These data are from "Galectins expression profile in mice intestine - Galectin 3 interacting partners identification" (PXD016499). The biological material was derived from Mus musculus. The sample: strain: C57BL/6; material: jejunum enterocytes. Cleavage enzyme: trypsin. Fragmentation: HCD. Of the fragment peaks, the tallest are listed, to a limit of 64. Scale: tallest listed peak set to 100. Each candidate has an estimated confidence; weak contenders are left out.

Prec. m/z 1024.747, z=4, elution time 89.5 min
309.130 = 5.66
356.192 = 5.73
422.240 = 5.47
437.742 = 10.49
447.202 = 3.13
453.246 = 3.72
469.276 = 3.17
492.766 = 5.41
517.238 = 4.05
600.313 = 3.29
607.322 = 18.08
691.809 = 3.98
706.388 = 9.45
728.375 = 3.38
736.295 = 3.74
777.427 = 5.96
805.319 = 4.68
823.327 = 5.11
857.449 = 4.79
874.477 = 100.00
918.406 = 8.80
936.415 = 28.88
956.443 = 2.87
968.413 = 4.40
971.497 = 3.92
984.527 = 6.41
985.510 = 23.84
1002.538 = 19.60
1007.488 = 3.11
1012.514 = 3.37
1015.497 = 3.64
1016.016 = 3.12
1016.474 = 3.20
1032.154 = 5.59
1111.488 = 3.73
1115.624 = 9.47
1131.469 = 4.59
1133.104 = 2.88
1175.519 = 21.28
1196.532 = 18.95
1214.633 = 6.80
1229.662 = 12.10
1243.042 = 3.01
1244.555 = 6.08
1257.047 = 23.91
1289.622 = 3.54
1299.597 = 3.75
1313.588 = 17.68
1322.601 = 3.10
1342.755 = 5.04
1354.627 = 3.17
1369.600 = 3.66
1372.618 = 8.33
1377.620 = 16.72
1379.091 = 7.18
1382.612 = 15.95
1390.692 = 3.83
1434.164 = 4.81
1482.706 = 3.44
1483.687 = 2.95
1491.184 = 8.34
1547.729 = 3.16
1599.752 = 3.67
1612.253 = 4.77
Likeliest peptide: HGNPNSESLPYWPVFDHDEQYLQLNIQPAVGQFQK (0.99)
Chemical formula: C187H267N49O56
Calculated monoisotopic mass: 4094.9551 Da
Intensity explained: 80%
Bonds covered: 20 of 34
Measured neutral mass: 4094.959 Da
Fragment ions: y3 at 422.240, y5 at 607.322, y6 at 706.388, y7 at 777.427, y8 at 874.477, y8++ at 437.742, y9 at 1002.538, y10 at 1115.624, y11 at 1229.662, y12 at 1342.755, b3 at 309.130, b7 at 736.295, b8 at 823.327, b9 at 936.415, b10++ at 517.238, b11 at 1196.532, b12 at 1382.612, b12++ at 691.809, b19++ at 1111.488, b20++ at 1175.519, b21++ at 1257.047, b22++ at 1313.588, b23++ at 1377.620, b24++ at 1434.164, b24+++ at 956.443, b25++ at 1491.184, b26++ at 1547.729, b26+++ at 1032.154, y8-NH3 at 857.449, y9-NH3 at 985.510, b8-H2O at 805.319, b9-H2O at 918.406, a12 at 1354.627, int. QLN at 356.192, int. PYW at 447.202, int. NIQP at 453.246, int. LQLN at 469.276, int. PAVGQF at 600.313